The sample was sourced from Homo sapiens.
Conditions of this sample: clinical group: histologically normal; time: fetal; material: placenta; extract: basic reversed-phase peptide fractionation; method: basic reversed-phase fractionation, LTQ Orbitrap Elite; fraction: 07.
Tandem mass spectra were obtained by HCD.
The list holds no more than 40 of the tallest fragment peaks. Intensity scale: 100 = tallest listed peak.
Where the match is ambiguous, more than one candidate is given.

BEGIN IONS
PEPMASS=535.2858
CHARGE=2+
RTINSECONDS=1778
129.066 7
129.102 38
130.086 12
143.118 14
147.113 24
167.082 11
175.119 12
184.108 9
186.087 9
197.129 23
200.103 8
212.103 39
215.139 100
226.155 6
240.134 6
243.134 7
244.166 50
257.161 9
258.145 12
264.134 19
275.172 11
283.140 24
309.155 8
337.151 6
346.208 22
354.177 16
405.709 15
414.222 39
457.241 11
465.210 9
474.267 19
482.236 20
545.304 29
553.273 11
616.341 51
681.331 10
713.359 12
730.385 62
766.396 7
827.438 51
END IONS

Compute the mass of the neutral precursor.
Mass (neutral) 1068.557 Da, computed as (m/z − 1.00728) × 2.

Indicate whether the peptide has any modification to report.
None.

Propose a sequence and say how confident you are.
ELPNAAQAQK - 0.99

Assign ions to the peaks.
147.113 is y1; 275.172 is y2; 346.208 is y3; 474.267 is y4; 545.304 is y5; 616.341 is y6; 730.385 is y7; 827.438 is y8; 414.222 is y8++; 243.134 is b2; 129.102 is y1-H2O; 130.086 is y1-NH3; 257.161 is y2-H2O; 258.145 is y2-NH3; 457.241 is y4-NH3; 713.359 is y7-NH3; 405.709 is y8-NH3++; 215.139 is a2; 184.108 is internal-PN-CO; 186.087 is internal-NA; 200.103 is internal-AQ; 212.103 is internal-PN; 283.140 is internal-PNA; 354.177 is internal-PNAA; 482.236 is internal-PNAAQ; 553.273 is internal-PNAAQA

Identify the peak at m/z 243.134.
Assignment for m/z 243.134: b2, i.e. the first 2 residues (EL), charge 1+.

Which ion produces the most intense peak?
The identity of the m/z 215.139 peak is a2: the first 2 residues (EL), charge 1+, minus CO.

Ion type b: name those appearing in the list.
b2.

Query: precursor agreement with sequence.
Error +0.6 ppm vs. calculated m/z 535.2855.